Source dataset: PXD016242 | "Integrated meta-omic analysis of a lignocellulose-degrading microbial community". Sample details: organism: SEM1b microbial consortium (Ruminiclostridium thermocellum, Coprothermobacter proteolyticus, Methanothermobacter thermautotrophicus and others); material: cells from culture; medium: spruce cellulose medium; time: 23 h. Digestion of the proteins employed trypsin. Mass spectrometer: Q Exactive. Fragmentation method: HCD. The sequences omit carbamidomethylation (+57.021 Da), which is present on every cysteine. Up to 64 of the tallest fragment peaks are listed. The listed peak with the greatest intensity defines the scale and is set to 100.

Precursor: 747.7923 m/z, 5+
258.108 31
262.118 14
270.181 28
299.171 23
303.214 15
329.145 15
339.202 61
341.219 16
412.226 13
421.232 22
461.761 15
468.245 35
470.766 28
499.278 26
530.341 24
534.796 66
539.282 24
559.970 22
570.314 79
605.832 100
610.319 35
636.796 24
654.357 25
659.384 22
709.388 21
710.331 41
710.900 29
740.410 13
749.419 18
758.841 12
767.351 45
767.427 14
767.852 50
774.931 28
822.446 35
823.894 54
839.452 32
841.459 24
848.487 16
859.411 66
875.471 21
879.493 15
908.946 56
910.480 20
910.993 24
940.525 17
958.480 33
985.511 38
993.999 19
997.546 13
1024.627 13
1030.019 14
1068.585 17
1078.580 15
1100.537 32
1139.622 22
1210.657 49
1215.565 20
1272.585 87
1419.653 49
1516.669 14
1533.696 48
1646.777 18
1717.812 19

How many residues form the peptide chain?
Its length is 34 residues.

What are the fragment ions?
y2 303.21
y4 530.34
y5 659.38
y6 822.45
y7 985.51
y8 1100.54
y9 1215.57
y10 1272.59
y10^2 636.80
y11 1419.65
y11^2 710.33
y12 1533.70
y12^2 767.35
y13 1646.78
y13^2 823.89
y14 1717.81
y14^2 859.41
y15^2 908.95
y16^2 958.48
y17^2 994.00
b6 740.41
b7 841.46
b7^2 421.23
b8 940.53
b8^2 470.77
b9 997.55
b9^2 499.28
b10 1068.59
b10^2 534.80
b11 1139.62
b11^2 570.31
b12 1210.66
b12^2 605.83
b13^2 654.36
b14^2 710.90
b15^2 774.93
b16^2 839.45
b16^3 559.97
b18^2 910.48
y12-NH3 1516.67
y12-NH3^2 758.84
b7-H2O^2 412.23
b8-H2O^2 461.76
int QE 258.11
int NF 262.12
int AVV 270.18
int ALN 299.17
int QEA 329.15
int PLQ 339.20
int AAVV 341.22
int PLQE 468.25
int PLQEA 539.28
int PLQEAA 610.32
y12^2 13C 767.85

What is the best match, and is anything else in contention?
* KVHDFLTVGAAAPLQEAAVVALNFGDDYYENLKR (confidence 99%)

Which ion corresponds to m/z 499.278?
Identity of m/z 499.278: b9^2 - the first 9 residues (KVHDFLTVG), charge 2+.